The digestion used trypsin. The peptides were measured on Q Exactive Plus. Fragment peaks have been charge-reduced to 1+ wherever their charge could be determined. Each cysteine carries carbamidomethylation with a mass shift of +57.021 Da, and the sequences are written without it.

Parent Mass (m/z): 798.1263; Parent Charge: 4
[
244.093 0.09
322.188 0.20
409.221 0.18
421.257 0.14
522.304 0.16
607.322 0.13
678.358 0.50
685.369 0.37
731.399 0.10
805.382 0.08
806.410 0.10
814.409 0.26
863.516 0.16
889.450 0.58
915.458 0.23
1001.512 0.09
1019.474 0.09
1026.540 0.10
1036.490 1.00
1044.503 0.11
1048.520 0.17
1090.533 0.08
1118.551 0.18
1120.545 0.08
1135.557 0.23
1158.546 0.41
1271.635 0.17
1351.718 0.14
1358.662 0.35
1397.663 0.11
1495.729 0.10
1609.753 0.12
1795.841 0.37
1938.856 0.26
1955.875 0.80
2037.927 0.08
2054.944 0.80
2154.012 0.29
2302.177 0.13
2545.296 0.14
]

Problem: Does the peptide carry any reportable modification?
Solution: Yes, oxidation on M10.

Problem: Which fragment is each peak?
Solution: y3+ +YAR = 409.221, y4+ +L = 522.304, y5+ +Y = 685.369, y6+ +E = 814.409, y7+ +T = 915.458, y8+ +E = 1044.503, y9+ +N = 1158.546, y10+ +I = 1271.635, y11+ +S = 1358.662, y12+ +H = 1495.729, y14+ +GG = 1609.753, y14++ = 805.382, y15+ +W = 1795.841, y16+ +C = 1955.875, y17+ +V = 2054.944, y18+ +V = 2154.012, b3+ +ALH = 322.188, b4+ +V = 421.257, b6+ +GE = 607.322, b7+ +A = 678.358, b9+ +PN = 889.450, b10+ +M[+15.9949] = 1036.490, b11+ +V = 1135.557, y16-NH3+ = 1938.856, y17-NH3+ = 2037.927, int(NE) = 244.093

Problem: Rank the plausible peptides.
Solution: ALHVGEAPNM[+15.9949]VVCWGGHSINETEYLYAR
Match probability: 99%
Not ruled out: none close

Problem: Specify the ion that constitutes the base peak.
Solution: Assignment for m/z 1036.490: b10+, i.e. the first 10 residues (ALHVGEAPNM), charge 1+.

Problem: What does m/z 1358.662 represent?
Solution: The signal at m/z 1358.662 is annotated y11+: the last 11 residues (SINETEYLYAR), charge 1+.